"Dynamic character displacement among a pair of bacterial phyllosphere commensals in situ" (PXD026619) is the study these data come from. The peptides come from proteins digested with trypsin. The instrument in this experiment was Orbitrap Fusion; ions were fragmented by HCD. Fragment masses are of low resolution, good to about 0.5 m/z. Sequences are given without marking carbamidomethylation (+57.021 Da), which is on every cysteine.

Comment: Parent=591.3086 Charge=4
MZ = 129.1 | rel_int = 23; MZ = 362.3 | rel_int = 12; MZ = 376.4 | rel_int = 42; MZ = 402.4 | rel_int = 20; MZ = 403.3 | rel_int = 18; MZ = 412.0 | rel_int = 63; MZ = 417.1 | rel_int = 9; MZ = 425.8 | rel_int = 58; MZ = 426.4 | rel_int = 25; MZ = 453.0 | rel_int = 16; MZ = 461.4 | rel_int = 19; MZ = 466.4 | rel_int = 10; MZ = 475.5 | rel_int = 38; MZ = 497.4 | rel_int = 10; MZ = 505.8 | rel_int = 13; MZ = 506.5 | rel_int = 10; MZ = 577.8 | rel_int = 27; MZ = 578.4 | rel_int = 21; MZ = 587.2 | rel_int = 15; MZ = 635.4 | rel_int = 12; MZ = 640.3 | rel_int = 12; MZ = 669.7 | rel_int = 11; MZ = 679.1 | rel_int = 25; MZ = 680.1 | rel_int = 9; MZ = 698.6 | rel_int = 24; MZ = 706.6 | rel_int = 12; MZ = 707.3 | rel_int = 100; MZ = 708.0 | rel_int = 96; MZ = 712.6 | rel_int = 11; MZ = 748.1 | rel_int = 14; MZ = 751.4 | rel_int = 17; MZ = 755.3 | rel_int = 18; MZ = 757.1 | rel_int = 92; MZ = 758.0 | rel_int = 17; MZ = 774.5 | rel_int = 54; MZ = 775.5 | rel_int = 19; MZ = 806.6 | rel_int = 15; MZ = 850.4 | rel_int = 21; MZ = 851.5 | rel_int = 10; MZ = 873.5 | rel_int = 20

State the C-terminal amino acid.
Arginine (R).

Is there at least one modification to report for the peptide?
No reportable modification.

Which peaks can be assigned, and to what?
402.4  y3 +KVR
774.5  y7
873.5  y8 +V
505.8  y9^2+ +H
577.8  y11^2+ +GS
635.4  y12^2+ +D
679.1  y13^2+ +S
453.0  y13^3+
707.3  y14^2+ +G
757.1  y15^2+ +V
806.6  y16^2+ +V
712.6  y20^3+
755.3  y21^3+ +K
751.4  b6
376.4  b6^2+
850.4  b7 +V
425.8  b7^2+
475.5  b8^2+ +V
587.2  p-H2O^4+
775.5  y7 isotope
851.5  b7 isotope

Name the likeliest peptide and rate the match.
{"VKEHQEVVGSDGSHVGTVDKVR": "firm, 99%"}

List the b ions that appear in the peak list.
b6, b7 and b8.

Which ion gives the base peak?
The peak at m/z 707.3 belongs to y14^2+, i.e. the last 14 residues (GSDGSHVGTVDKVR), charge 2+.

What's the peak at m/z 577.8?
m/z 577.8 is y11^2+: the last 11 residues (GSHVGTVDKVR), charge 2+.